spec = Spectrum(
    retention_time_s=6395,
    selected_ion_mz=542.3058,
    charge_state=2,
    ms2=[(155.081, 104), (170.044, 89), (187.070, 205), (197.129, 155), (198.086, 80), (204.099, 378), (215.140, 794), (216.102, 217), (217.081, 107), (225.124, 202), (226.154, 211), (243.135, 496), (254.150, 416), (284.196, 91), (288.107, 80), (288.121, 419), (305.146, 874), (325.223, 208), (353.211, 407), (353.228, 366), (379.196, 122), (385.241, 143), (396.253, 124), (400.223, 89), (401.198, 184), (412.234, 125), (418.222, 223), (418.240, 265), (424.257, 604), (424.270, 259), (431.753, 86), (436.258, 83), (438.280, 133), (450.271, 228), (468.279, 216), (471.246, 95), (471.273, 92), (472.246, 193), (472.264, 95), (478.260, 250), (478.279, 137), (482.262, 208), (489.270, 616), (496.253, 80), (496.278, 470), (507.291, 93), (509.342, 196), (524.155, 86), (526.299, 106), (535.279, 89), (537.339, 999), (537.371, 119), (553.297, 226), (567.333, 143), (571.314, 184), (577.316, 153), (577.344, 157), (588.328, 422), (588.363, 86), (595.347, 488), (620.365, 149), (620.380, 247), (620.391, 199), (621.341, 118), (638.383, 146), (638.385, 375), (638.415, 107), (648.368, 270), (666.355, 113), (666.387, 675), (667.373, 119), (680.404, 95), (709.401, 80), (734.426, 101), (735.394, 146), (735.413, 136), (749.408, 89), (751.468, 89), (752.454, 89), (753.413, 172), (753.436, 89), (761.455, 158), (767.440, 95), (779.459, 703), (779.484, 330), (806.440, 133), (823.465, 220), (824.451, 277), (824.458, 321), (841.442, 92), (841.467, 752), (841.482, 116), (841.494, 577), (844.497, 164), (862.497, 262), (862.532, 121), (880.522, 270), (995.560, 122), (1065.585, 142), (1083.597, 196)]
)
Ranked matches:
#1 ELPGVVALTNA, probability 99%
Formula: C48H82N12O16
Error: -0.1 ppm
Share of listed intensity explained: 52%
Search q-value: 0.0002
Precursor neutral mass: 1082.597 Da
Stretches of unproven order: E1-L2, P3-V5, N10-A11
Explained peaks: internal-PG 155.081, y(2)-NH3 187.070, y(2) 204.099, a(2) 215.140, b(2)-H2O 225.124, b(2) 243.135, internal-PGV 254.150, internal-VAL 284.196, y(3)-NH3 288.121, y(3) 305.146, b(4)-H2O 379.196, y(4)-H2O 400.223, y(4)-NH3 401.198, internal-PGVVA 424.257, y(5)-NH3 472.246, b(5)-H2O 478.260, y(5) 489.270, b(5) 496.278, internal-PGVVAL 537.339, y(6)-NH3 571.314, b(6)-H2O 577.344, y(6) 588.328, b(6) 595.347, a(7) 638.385, b(7)-H2O 648.368, b(7) 666.387, b(8)-H2O 761.455, b(8) 779.459, y(9)-H2O 823.465, y(9)-NH3 824.451, y(9) 841.482, b(9)-H2O 862.497, b(9) 880.522

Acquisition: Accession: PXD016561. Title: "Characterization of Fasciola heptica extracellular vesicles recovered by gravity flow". The sample analysed here came from Fasciola hepatica. Sample conditions: material: extracellular vesicles from excretory-secretory products; time: adult stage, 5 h culture; extract: gravity flow dialysis isolation. Digestion enzyme: trypsin.